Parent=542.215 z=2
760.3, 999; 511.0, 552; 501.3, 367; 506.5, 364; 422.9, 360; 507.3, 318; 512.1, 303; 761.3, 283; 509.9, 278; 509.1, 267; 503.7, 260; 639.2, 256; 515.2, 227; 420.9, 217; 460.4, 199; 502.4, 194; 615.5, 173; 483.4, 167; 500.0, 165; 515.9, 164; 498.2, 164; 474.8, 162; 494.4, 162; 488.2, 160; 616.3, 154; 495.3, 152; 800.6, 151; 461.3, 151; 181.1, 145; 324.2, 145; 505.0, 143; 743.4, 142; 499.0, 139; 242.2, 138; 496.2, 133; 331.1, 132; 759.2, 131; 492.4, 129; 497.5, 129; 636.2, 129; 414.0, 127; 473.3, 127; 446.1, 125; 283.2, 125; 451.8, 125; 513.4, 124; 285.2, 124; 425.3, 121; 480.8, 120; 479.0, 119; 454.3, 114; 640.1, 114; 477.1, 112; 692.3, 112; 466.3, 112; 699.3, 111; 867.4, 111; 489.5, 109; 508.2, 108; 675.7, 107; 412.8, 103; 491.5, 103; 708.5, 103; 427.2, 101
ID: YC[Carbamidomethyl]GSC[Carbamidomethyl]VDGR[Label:13C(6)15N(4)]
ID confidence: low, 45%
Neutral mass: 1082.415 Da
What each peak is: {"y2+": 242.2, "b2+": 324.2, "y5+": 616.3, "y7+": 760.3, "y7+ isotope": 761.3}

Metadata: The sample was taken from Homo sapiens. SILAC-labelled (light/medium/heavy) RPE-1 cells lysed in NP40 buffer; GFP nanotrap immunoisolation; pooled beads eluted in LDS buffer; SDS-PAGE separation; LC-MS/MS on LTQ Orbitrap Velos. Recorded for this sample: strain: RPE-1; material: cell lysate; extract: GFP nanotrap immunoprecipitation; silac channels: GFP (light), GFP-SNX3 (medium), GFP-SNX12 (heavy). Peptides were generated by digestion with trypsin. Fragmentation was carried out by CID, with LTQ Orbitrap Velos as the instrument. Fragment masses are of low resolution, good to about 0.5 m/z.